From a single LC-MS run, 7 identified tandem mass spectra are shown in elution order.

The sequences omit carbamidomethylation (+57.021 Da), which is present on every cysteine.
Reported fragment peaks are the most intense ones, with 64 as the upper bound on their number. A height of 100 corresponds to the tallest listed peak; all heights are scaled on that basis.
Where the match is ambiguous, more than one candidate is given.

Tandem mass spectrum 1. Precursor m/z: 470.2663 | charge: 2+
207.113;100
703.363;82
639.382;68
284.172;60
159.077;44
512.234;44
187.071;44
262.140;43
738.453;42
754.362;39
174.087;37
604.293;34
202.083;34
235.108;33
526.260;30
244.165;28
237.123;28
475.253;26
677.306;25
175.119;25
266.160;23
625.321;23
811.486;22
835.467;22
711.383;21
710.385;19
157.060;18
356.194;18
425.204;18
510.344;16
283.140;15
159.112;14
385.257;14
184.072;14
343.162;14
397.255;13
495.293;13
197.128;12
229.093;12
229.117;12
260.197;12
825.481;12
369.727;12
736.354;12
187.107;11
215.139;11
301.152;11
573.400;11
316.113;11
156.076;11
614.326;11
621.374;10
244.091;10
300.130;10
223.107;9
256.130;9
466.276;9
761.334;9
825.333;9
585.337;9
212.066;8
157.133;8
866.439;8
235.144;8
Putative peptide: NSVELIHK - secure, 99%
Modified residues: none; Bond coverage: 6 of 7
Interpreted peaks:
a2+	174.087
b2-H2O+	184.072
b2+	202.083
y2-H2O+	266.160
b3-H2O+	283.140
y2+	284.172
b3+	301.152
y6++	369.727
y3+	397.255
y4+	510.344
y5-H2O+	621.374
y5+	639.382
y6+	738.453
y7+	825.481

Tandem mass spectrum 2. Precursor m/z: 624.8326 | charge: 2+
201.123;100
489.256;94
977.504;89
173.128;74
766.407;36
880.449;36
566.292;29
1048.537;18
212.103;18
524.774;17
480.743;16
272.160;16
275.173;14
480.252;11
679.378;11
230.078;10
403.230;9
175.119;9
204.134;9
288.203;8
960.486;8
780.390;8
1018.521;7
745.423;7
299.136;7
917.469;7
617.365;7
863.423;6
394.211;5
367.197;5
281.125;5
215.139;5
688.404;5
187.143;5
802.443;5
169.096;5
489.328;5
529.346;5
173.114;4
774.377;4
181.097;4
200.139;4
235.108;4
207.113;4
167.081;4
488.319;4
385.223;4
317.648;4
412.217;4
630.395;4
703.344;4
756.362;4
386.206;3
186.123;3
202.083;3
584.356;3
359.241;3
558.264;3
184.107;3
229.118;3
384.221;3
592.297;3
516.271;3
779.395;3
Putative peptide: SLAPNSIYQAGK - secure, 99%
Modified residues: none; Bond coverage: 9 of 11
Interpreted peaks:
internal AP	169.096
a2+	173.128
internal PN-CO	184.107
y2-H2O+	186.123
b2+	201.123
internal NS	202.083
y2+	204.134
internal PN	212.103
b3+	272.160
y3+	275.173
internal PNS-H2O	281.125
internal PNS	299.136
y4-NH3+	386.206
y4+	403.230
internal PNSI	412.217
y9-H2O++	480.252
y9-NH3++	480.743
y9++	489.256
y10++	524.774
y5+	566.292
y6+	679.378
internal PNSIYQ	703.344
y7+	766.407
y8-NH3+	863.423
y8+	880.449
y9-NH3+	960.486
y9+	977.504
y10+	1048.537

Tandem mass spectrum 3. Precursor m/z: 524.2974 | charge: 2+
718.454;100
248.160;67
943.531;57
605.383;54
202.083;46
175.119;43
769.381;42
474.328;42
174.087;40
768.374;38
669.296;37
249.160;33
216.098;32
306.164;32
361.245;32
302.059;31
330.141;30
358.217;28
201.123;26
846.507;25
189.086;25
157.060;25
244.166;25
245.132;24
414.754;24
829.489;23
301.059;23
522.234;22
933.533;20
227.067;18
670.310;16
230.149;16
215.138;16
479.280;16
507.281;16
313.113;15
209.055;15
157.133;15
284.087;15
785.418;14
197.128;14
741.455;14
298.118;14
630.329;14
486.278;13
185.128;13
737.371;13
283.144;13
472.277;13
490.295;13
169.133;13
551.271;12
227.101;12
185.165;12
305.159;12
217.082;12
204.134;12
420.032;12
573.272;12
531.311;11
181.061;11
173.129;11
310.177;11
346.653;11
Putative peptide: NSQLMLITK - secure, 99%
Modified residues: none; Bond coverage: 6 of 8
Interpreted peaks:
a2+	174.087
b2+	202.083
y2-H2O+	230.149
y2+	248.160
b3-NH3+	313.113
b3+	330.141
internal LML	358.217
y3+	361.245
y7-H2O++	414.754
y4+	474.328
internal QLML	486.278
y6+	718.454
y7-NH3+	829.489
y7+	846.507
y8+	933.533

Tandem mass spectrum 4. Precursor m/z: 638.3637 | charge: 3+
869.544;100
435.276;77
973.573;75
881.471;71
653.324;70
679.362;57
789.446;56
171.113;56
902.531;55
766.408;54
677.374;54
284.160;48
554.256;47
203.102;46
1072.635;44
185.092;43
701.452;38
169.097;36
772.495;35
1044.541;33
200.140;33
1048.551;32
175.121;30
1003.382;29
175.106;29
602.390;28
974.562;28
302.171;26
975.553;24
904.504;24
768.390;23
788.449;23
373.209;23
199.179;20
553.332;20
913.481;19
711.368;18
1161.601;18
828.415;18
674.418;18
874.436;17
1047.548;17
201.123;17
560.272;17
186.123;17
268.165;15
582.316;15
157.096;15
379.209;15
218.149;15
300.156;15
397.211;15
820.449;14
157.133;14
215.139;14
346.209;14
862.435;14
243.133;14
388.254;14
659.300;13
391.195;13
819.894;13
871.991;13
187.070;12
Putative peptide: GIEGKPGELYPAVTIAVAK - secure, 99%
Modified residues: none; Bond coverage: 11 of 18
Interpreted peaks:
b2+	171.113
y2-H2O+	200.140
y2-NH3+	201.123
y2+	218.149
internal PAV	268.165
b3+	300.156
y4+	388.254
internal PGEL	397.211
y9++	435.276
internal PAVTIA	553.332
internal PGELY	560.272
b6+	582.316
y6+	602.390
y7+	701.452
b8+	768.390
y8+	772.495
y9+	869.544
y17++	871.991
b9+	881.471
b10+	1044.541
Further peaks fit a co-eluting peptide: TTVAIDTILAQK [z=2] - b2+ 203.102, b3+ 302.171, y3+ 346.209, b4+ 373.209, y7+ 788.449

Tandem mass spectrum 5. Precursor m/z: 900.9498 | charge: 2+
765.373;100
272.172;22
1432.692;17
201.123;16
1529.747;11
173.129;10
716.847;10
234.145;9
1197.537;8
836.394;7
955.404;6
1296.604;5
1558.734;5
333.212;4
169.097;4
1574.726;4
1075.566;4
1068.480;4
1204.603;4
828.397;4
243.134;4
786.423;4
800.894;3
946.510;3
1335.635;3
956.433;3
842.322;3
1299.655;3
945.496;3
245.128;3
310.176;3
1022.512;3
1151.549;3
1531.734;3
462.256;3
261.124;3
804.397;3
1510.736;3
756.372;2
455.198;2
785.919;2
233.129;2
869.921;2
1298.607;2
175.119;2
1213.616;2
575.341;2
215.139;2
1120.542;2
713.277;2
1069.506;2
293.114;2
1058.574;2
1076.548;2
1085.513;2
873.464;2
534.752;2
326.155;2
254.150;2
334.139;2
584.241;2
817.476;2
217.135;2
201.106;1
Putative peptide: SIAPPMEEEEILEVSK - secure, 99%
Modified residues: none; Bond coverage: 10 of 15
Interpreted peaks:
internal AP	169.097
a2+	173.129
b2+	201.123
internal EI-CO	215.139
y2+	234.145
internal EI	243.134
b3-H2O+	254.150
internal PPM	326.155
y3+	333.212
internal PPME	455.198
y4+	462.256
y5+	575.341
internal PPMEE	584.241
internal PPMEEE	713.277
y12++	716.847
y13-H2O++	756.372
y13++	765.373
y14++	800.894
y8+	946.510
y10+	1204.603
y11+	1335.635
y12+	1432.692
y13+	1529.747

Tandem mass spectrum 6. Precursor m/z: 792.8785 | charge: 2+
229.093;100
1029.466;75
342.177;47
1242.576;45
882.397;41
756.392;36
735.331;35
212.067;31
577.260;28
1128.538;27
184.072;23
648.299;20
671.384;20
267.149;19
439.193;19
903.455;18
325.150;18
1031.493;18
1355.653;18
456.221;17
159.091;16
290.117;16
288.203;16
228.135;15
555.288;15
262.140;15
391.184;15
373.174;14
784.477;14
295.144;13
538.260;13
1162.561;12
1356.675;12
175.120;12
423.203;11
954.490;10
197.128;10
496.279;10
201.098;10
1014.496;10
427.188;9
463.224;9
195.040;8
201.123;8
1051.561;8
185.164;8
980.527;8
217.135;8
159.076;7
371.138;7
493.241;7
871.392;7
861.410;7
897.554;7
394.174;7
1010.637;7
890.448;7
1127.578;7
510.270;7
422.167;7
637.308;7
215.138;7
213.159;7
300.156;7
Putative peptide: NNLNVFFSAWEDK selected as M+1 - probable, 90%
Modified residues: none; Bond coverage: 10 of 12
Interpreted peaks:
internal SA	159.076
immonium W	159.091
a2+	201.098
b2-NH3+	212.067
internal NL	228.135
b2+	229.093
y2+	262.140
internal FF-CO	267.149
internal FF	295.144
b3-NH3+	325.150
b3+	342.177
y3-H2O+	373.174
y3+	391.184
b4-NH3+	439.193
b4+	456.221
b5-NH3+	538.260
b5+	555.288
y4+	577.260
y5+	648.299
y6+	735.331
y7+	882.397
y8+	1029.466
y9+	1128.538
y10+	1242.576
y11+	1355.653

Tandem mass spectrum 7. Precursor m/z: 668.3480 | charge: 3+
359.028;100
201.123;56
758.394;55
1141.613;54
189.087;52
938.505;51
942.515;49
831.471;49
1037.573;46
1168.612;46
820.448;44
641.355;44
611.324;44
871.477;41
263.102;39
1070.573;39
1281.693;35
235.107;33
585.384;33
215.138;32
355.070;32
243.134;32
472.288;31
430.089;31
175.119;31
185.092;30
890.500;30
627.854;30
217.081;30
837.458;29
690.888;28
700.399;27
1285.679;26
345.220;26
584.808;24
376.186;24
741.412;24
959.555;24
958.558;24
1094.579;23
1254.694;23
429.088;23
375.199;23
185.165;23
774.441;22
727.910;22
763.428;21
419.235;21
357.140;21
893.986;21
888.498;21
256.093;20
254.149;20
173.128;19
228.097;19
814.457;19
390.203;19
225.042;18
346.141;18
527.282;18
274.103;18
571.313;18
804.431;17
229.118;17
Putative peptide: DTFGTTVIMVTHDLPSLR - secure, 99%
Modified residues: none; Bond coverage: 12 of 17
Interpreted peaks:
y1+	175.119
a2+	189.087
b2+	217.081
b3-H2O+	346.141
y7++	419.235
y4+	472.288
y10++	584.808
y11++	641.355
y12++	690.888
y6+	700.399
y13++	741.412
y15++	820.448
y7+	837.458
y16++	893.986
y8+	938.505
y9+	1037.573
y10+	1168.612
y11+	1281.693

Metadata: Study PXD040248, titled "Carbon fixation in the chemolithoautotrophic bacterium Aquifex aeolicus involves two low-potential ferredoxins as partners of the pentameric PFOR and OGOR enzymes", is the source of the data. Material from Aquifex aeolicus was analysed. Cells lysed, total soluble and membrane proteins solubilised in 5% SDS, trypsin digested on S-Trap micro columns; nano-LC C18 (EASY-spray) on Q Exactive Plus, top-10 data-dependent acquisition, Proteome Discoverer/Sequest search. The sample: strain: VF5; material: cells; medium: SME mineral medium with thiosulfate under H2/CO2; time: late exponential phase; extract: total protein extract (5% SDS), S-Trap digestion. The proteins had been digested by trypsin. Fragment ions were generated by HCD.